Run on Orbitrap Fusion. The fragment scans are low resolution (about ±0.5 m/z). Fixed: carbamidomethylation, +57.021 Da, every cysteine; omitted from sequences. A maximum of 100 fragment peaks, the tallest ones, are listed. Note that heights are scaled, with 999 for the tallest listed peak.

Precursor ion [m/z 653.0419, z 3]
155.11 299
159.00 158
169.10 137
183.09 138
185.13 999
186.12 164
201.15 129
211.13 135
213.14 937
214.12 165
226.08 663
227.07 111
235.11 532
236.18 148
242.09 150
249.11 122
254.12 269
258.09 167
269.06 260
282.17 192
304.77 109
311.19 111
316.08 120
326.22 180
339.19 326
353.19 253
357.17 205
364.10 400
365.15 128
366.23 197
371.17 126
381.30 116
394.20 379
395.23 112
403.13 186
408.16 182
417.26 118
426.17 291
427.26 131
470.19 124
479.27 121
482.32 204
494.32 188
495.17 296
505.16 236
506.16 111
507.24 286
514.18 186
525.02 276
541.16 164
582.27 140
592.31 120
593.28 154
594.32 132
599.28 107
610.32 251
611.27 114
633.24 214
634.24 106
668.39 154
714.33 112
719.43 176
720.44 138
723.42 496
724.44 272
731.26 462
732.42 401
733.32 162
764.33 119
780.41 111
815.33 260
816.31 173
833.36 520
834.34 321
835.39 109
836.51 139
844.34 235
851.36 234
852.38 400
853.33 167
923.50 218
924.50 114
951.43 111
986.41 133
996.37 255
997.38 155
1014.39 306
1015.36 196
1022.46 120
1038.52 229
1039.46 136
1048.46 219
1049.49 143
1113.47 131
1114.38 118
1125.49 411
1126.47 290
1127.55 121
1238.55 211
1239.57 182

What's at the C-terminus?
K = lysine.

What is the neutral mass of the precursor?
The m/z less the proton mass (1.00728), all multiplied by 3, is 1956.104 Da.

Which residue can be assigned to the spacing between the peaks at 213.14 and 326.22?
The gap equals 113.08 and corresponds to leucine or isoleucine (L/I), which has a residue mass of 113.08.

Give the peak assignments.
y1 +K(+8) 155.11, y2 +V 254.12, y3 +V 353.19, y4 +E 482.32, y5 +Q 610.32, y6 +L 723.42, y8 +AE 923.50, y9 +D 1038.52, y10 +S 1125.49, y11 +I 1238.55, b2 +LV 213.14, b3 +L 326.22, b5 +PA 494.32, b7 +PQ 719.43, y5-H2O 592.31, y5-NH3 593.28, a2 185.13, y7 or b16^2+ 852.38, y5 isotope 611.27, y6 isotope 724.44, y8 isotope 924.50, y9 isotope 1039.46, y10 isotope 1126.47, y11 isotope 1239.57

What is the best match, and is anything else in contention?
LVLPAPQISDAELQEVVK(+8) (0.99)